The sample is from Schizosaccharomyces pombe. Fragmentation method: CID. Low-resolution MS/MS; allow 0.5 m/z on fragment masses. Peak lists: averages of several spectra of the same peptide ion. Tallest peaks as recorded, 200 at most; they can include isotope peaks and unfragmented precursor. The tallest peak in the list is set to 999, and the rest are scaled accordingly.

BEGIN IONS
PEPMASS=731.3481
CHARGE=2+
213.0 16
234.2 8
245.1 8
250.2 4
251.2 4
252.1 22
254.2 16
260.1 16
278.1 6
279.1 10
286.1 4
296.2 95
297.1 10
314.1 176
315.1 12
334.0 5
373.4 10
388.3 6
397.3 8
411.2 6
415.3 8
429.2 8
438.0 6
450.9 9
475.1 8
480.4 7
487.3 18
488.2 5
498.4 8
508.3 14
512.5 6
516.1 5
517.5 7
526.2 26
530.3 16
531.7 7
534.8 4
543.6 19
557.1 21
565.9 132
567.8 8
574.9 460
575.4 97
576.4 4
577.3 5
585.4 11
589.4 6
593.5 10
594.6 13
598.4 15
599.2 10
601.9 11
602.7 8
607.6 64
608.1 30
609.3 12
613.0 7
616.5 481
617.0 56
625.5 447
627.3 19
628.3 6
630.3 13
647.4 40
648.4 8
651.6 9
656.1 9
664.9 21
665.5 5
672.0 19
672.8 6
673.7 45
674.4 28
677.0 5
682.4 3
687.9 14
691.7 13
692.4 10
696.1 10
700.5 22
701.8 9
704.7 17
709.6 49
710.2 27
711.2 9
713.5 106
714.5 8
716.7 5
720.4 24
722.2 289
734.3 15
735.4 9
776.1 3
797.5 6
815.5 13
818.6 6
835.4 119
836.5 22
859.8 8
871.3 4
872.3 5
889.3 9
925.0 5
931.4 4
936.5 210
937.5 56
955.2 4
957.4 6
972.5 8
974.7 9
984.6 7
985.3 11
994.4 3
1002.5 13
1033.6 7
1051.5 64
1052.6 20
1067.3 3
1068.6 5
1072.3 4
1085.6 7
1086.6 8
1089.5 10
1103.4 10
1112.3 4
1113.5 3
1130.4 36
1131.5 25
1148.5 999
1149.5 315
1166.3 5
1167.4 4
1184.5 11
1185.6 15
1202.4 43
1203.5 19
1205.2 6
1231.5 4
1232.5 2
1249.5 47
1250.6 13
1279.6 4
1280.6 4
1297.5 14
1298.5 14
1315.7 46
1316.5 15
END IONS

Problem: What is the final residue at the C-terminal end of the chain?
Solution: Lysine [K].

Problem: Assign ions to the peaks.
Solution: y_5 647.4; y_7 +TS 835.4; y_8 +T 936.5; y_9 +D 1051.5; y_10 +P 1148.5; y_10^2+ 574.9; y_11 +T 1249.5; y_11^2+ 625.5; b_3 +DPT 314.1; b_5 +PD 526.2; b_11 1202.4; b_12 +I 1315.7; y_10-H2O 1130.4; y_10-H2O^2+ 565.9; y_11-H2O^2+ 616.5; y_12-H2O^2+ 664.9; b_3-H2O 296.2; b_7-H2O 710.2; precursor-H2O^2+ 722.2; y_5 13C 648.4; b_7-H2O 13C 711.2; y_7 13C 836.5; y_8 13C 937.5; y_9 13C 1052.6; y_10 13C 1149.5; b_11 13C 1203.5; y_11 13C 1250.6; b_12 13C 1316.5

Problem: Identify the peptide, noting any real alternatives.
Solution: DPTPDTTSC[Carbamidomethyl]NIIK
Estimated probability: 0.99

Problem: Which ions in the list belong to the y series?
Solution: y5, y7, y8, y9, y10 and y11.

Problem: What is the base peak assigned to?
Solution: m/z 1148.5: y_10, the last 10 residues (PDTTSCNIIK), charge 1+.

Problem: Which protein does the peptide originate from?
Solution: Probable acetylornithine aminotransferase, mitochondrial (arg1, O74548), residues 29 to 41.